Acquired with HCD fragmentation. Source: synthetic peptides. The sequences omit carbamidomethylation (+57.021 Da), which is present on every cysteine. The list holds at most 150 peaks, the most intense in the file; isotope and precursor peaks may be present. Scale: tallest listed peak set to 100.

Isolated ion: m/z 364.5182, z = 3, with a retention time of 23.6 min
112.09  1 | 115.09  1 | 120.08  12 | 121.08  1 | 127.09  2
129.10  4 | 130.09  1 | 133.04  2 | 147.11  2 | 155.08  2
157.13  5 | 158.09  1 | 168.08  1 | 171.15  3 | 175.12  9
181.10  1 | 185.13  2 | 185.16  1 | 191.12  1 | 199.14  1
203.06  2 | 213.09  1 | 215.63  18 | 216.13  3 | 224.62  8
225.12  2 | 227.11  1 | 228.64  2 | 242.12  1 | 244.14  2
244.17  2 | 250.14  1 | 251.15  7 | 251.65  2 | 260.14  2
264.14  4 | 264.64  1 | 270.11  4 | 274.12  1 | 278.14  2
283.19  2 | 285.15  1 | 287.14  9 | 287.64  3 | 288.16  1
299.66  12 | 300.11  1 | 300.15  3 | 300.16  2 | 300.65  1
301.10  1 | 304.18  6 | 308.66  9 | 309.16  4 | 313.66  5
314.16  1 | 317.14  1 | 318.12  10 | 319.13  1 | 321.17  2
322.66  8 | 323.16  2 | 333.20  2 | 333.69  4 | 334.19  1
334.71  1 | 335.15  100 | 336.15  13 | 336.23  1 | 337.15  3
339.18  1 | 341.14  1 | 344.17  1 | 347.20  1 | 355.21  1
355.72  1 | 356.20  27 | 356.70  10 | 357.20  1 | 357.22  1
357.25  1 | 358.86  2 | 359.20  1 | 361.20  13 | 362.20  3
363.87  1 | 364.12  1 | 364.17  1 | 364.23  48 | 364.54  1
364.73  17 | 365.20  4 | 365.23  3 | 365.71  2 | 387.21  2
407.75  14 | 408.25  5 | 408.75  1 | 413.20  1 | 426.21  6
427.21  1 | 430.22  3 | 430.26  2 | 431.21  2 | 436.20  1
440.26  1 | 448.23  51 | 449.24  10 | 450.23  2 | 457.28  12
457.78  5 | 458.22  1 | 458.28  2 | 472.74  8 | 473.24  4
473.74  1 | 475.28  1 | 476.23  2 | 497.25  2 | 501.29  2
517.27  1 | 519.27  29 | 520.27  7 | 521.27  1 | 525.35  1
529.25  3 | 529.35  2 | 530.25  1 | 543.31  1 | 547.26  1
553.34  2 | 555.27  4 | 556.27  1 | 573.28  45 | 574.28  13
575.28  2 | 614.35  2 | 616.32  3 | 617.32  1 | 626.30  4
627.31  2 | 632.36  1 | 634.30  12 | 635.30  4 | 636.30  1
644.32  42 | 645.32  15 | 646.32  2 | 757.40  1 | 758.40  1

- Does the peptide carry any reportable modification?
  No.

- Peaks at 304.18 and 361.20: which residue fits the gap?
  The residue matching the gap of 57.02 is glycine (G), residue mass 57.02.

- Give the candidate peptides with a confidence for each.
  FRGPDALCR, 0.99

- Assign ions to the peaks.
  175.12 → y1
335.15 → y2
168.08 → y2^2
448.23 → y3
224.62 → y3^2
519.27 → y4
260.14 → y4^2
634.30 → y5
472.74 → y8^2
304.18 → b2
361.20 → b3
181.10 → b3^2
573.28 → b5
287.14 → b5^2
644.32 → b6
322.66 → b6^2
757.40 → b7
158.09 → y1-NH3
317.14 → y2-H2O
318.12 → y2-NH3
430.22 → y3-H2O
431.21 → y3-NH3
344.17 → b3-NH3
555.27 → b5-H2O
278.14 → b5-H2O^2
626.30 → b6-H2O
313.66 → b6-H2O^2
333.20 → a3
616.32 → a6
127.09 → internal-GP-CO
155.08 → internal-GP
157.13 → internal-AL-CO
185.13 → internal-AL
213.09 → internal-PD
270.11 → internal-GPD
274.12 → internal-LC
341.14 → internal-GPDA
426.21 → internal-RGPD
112.09 → immonium R-NH3
120.08 → immonium F
133.04 → immonium C(cam)
121.08 → immonium F 13C
225.12 → y3^2 13C
287.64 → b5^2 13C
314.16 → b6-H2O^2 13C
319.13 → y2-NH3 13C
323.16 → b6^2 13C
336.15 → y2 13C
362.20 → b3 13C
427.21 → internal-RGPD 13C
449.24 → y3 13C
473.24 → y8^2 13C
473.74 → y8^2 13C2
520.27 → y4 13C
521.27 → y4 13C2
556.27 → b5-H2O 13C
574.28 → b5 13C
575.28 → b5 13C2
617.32 → a6 13C
627.31 → b6-H2O 13C
635.30 → y5 13C
636.30 → y5 13C2
645.32 → b6 13C
646.32 → b6 13C2

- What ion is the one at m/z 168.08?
  m/z 168.08 represents y2^2, namely the last 2 residues (CR), charge 2+.

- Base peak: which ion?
  Peak m/z 335.15 -> y2: the last 2 residues (CR), charge 1+.

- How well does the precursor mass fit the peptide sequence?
  The error is -1.3 ppm, given a calculated m/z of 364.5187.

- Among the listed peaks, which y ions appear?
  y1, y2, y3, y4, y5 and y8.